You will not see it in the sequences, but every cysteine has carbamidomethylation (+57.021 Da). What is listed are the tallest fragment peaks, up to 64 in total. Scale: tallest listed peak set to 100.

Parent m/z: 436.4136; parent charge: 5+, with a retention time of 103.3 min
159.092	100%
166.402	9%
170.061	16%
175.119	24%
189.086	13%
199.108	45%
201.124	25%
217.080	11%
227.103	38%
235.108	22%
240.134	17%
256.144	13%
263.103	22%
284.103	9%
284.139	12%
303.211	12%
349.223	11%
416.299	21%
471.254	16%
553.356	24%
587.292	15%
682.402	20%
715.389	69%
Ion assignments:
- 175.119: y1 +R
- 303.211: y2 +K
- 416.299: y3 +L
- 553.356: y4 +H
- 682.402: y5 +E
- 263.103: b2 +FD
- 235.108: a2
- 189.086: int DT-CO
- 199.108: int EP-CO
- 217.080: int DT
- 227.103: int EP
- 256.144: int PW-CO
- 284.139: int PW
- 159.092: W immonium
What it could be:
1) FDTWNEKYEPWEHLKR - 90%
Modifications: none | Theoretical neutral mass: 2177.0330 Da | Precursor mass error: -0.7 ppm | Bond coverage: 6 of 15 | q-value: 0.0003 | From protein: Uncharacterized protein (LtaPh_1500700, A0A640KBX9) | Location: 21-36 | Neutral mass: 2177.032 Da | Residues the ladder does not order: F1-D2, T3-W11

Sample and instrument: The study covers Leishmania tarentolae and Trypanosoma cruzi cruzi. Digestion enzyme: trypsin. Data were collected on Q Exactive.